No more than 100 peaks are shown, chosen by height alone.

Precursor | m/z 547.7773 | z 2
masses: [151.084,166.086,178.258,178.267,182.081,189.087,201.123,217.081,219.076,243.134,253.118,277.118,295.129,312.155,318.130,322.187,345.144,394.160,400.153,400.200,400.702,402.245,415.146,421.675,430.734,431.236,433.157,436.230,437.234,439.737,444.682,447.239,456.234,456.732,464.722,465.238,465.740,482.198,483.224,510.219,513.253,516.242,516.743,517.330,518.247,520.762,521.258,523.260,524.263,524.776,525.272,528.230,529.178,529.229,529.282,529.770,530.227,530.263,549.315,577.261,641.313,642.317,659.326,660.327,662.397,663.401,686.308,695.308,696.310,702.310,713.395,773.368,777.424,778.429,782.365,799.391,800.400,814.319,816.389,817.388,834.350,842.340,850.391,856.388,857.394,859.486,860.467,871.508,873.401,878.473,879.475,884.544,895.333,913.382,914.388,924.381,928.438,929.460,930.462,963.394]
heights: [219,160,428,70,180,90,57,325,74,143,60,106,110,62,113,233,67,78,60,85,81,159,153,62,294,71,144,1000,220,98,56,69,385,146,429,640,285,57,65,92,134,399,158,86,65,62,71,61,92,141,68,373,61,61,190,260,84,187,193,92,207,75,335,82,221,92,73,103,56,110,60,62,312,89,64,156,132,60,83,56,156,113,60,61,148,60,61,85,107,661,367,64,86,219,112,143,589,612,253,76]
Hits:
  SETDLLNRF	very high
Modifications: none
Chemical formula: C47H75N13O17
Calculated monoisotopic mass: 1093.5404 Da
Precursor mass error: -0.3 ppm
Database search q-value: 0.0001
Source protein: Docking protein 4 (DOK4, Q8TEW6)
Position in protein: 298-306
Taxon: Homo sapiens
Neutral mass: 1093.540 Da
Stretches of unproven order: S1-E2
Annotated peaks: 166.09: y1; 322.19: y2; 436.23: y3; 662.40: y5; 777.42: y6; 878.47: y7; 439.74: y7^2; 217.08: b2; 318.13: b3; 433.16: b4; 659.33: b6; 773.37: b7; 929.46: b8; 465.24: b8^2; 860.47: y7-H2O; 430.73: y7-H2O^2; 415.15: b4-H2O; 528.23: b5-H2O; 641.31: b6-H2O; 456.23: b8-H2O^2; 189.09: a2; 431.24: y7-H2O^2+i; 437.23: y3+i; 456.73: b8-H2O^2+i; 465.74: b8^2+i; 529.23: b5-H2O+i; 642.32: b6-H2O+i; 660.33: b6+i; 663.40: y5+i; 778.43: y6+i; 879.48: y7+i; 930.46: b8+i

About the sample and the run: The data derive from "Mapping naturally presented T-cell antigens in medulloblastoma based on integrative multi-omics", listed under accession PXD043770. The sample under study is from Homo sapiens. Sample conditions: material: brain tumor tissue; clinical group: medulloblastoma; extract: HLA class I immunoprecipitation (W6/32). The workflow contained no protease digestion step. The mass spectrometer used was Orbitrap Fusion Lumos, with CID as the fragmentation method.